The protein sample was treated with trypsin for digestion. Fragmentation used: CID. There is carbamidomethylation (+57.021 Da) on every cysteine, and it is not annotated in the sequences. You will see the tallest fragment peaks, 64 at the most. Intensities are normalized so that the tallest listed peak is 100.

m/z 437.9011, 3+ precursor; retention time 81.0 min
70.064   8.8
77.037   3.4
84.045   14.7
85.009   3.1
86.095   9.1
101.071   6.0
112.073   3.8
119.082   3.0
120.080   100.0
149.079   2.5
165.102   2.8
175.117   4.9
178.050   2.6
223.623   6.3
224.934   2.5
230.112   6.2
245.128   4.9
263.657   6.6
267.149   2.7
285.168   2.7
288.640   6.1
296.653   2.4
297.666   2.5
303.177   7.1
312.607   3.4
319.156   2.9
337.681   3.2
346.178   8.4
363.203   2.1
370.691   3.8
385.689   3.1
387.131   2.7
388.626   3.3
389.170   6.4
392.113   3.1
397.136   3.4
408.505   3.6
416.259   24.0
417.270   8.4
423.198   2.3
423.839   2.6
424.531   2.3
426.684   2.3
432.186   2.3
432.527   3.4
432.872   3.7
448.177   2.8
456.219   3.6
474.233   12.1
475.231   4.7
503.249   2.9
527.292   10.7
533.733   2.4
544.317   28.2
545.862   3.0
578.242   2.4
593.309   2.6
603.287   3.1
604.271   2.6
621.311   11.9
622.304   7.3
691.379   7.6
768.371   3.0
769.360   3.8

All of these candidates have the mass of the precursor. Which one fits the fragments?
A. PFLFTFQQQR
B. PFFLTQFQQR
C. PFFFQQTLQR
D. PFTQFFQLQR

D: PFTQFFQLQR.

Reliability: 0.99
Peak labels: {"175.117": "y1 +R", "303.177": "y2 +Q", "416.259": "y3 +L", "544.317": "y4 +Q", "691.379": "y5 +F", "245.128": "b2 +PF", "346.178": "b3 +T", "474.233": "b4 +Q", "621.311": "b5 +F", "768.371": "b6 +F", "285.168": "y2-H2O", "527.292": "y4-NH3", "337.681": "y5-NH3^2", "456.219": "b4-H2O", "603.287": "b5-H2O", "604.271": "b5-NH3", "593.309": "a5", "230.112": "int. TQ", "70.064": "Imm-P", "84.045": "Imm-Q-NH3", "86.095": "Imm-L/I", "101.071": "Imm-Q", "120.080": "Imm-F"}